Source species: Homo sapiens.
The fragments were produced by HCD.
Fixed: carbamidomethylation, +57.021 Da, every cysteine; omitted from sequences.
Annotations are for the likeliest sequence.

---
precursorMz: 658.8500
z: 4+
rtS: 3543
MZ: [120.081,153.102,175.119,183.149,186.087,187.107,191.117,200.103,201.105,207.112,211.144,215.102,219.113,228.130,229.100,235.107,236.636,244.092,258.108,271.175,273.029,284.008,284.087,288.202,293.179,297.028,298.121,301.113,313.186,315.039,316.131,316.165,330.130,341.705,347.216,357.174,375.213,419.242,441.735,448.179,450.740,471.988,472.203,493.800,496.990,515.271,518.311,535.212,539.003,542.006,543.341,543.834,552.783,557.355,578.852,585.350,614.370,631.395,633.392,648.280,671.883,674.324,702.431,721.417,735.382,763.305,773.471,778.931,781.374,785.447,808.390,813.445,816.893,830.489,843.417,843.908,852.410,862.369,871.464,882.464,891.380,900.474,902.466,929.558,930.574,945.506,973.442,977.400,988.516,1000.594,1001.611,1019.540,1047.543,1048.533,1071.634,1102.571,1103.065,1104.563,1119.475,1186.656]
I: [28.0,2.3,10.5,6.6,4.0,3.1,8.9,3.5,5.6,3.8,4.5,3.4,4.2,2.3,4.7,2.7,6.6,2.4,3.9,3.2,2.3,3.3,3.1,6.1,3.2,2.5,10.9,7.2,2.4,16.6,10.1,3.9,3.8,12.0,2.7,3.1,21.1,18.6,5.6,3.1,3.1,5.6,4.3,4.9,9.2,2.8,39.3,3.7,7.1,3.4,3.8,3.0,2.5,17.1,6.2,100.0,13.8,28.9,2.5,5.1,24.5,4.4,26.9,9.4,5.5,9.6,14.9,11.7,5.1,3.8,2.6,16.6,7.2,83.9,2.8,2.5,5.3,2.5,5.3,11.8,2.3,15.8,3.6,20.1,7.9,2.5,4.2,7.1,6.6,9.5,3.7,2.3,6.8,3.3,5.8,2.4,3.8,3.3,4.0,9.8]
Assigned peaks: 175.119 = y1 | 288.202 = y2 | 419.242 = y3 | 518.311 = y4 | 631.395 = y5 | 702.431 = y6 | 773.471 = y7 | 830.489 = y8 | 929.558 = y9 | 1000.594 = y10 | 1071.634 = y11 | 1186.656 = y12 | 375.213 = b3 | 236.636 = b4++ | 585.350 = b5 | 293.179 = b5++ | 341.705 = b6++ | 813.445 = b7 | 900.474 = b8 | 450.740 = b8++ | 1047.543 = b9 | 1104.563 = b10 | 552.783 = b10++ | 674.324 = b12++ | 781.374 = b14++ | 816.893 = b15++ | 852.410 = b16++ | 271.175 = y2-NH3 | 614.370 = y5-NH3 | 882.464 = b8-H2O | 441.735 = b8-H2O++ | 515.271 = b9-H2O++ | 347.216 = a3 | 557.355 = a5 | 785.447 = a7 | 1019.540 = a9 | 183.149 = int. PL-CO | 186.087 = int. GQ | 187.107 = int. DV-CO | 191.117 = int. AF-CO | 200.103 = int. GAA | 201.105 = int. PM-CO | 207.112 = int. SF-CO | 211.144 = int. PL | 215.102 = int. DV | 219.113 = int. AF | 229.100 = int. PM | 235.107 = int. SF | 244.092 = int. QD | 258.108 = int. DAA | 298.121 = int. PMS-H2O | 301.113 = int. GQD | 313.186 = int. GAAL | 316.131 = int. PMS | 316.165 = int. AFP | 330.130 = int. DVD | 357.174 = int. VDAA | 448.179 = int. FGQD | 648.280 = int. PMSFGQ | 120.081 = imm. F
Top hit: RAFPLPMSFGQDVDAAVGAALVMLR (0.99)
Molecular formula: C118H190N32O32S2
Calculated monoisotopic mass: 2631.3665 Da
Precursor error: +1.7 ppm
Matched intensity: 76%
Bond coverage: 21 of 24
Organism: Homo sapiens
Residues the ladder does not order: R1-F3, Q11-D12